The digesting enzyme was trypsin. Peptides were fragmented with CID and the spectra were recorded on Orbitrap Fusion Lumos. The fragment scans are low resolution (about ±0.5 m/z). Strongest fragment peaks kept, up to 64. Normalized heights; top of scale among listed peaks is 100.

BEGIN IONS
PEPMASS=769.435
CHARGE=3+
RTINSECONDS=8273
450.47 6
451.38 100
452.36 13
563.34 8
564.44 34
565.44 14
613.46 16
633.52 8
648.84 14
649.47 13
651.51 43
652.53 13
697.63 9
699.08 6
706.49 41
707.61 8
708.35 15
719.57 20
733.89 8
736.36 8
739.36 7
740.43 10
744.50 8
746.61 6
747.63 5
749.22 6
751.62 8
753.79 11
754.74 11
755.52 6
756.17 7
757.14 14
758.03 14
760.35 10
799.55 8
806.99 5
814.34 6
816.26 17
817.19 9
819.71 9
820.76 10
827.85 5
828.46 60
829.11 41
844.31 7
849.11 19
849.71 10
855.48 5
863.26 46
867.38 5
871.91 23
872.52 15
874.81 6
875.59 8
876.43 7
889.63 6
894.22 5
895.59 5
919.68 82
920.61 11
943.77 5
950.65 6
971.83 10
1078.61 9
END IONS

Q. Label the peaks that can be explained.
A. {"451.38": "y1", "564.44": "y2", "651.51": "y3", "895.59": "y5", "649.47": "b4", "950.65": "b7", "1078.61": "b8", "613.46": "b9²⁺", "648.84": "b10²⁺", "706.49": "b11²⁺", "828.46": "b13²⁺", "871.91": "b14²⁺", "633.52": "y3-H2O", "746.61": "y4-H2O", "697.63": "b11-H2O²⁺", "819.71": "b13-H2O²⁺", "863.26": "b14-H2O²⁺", "919.68": "b15-H2O²⁺", "452.36": "y1+i", "565.44": "y2+i", "652.53": "y3+i"}

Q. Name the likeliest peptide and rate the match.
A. {"(tmtpro)-SGSLSLTQFADMISLK(tmtpro)": "99%"}